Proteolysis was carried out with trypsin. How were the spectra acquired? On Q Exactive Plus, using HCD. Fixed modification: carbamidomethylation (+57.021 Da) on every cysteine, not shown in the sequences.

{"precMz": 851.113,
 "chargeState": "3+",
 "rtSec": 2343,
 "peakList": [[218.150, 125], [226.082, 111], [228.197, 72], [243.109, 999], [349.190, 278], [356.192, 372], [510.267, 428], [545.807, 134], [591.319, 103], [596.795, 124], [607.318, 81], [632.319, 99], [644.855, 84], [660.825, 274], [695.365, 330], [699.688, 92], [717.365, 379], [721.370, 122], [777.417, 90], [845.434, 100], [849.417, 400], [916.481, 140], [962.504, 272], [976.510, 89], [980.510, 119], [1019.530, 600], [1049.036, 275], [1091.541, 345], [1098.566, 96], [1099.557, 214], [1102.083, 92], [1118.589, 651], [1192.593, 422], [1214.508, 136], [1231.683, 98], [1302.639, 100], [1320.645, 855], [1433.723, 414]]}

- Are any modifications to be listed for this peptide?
  None to report.

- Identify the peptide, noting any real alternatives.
  NQIVHEGAIGVLGATDEQKLEMAK (99%)

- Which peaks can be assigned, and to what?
  218.150 [y2], 349.190 [y3], 591.319 [y5], 976.510 [y8], 1091.541 [y9], 1192.593 [y10], 596.795 [y10^2], 632.319 [y11^2], 1320.645 [y12], 660.825 [y12^2], 1433.723 [y13], 717.365 [y13^2], 980.510 [y19^2], 1049.036 [y20^2], 1098.566 [y21^2], 243.109 [b2], 356.192 [b3], 721.370 [b6], 849.417 [b8], 962.504 [b9], 1019.530 [b10], 510.267 [b10^2], 1118.589 [b11], 1231.683 [b12], 644.855 [b13^2], 1102.083 [b21^2], 1302.639 [y12-H2O], 226.082 [b2-NH3], 845.434 [precursor-NH3^3]

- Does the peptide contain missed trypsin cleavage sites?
  1, located after K19.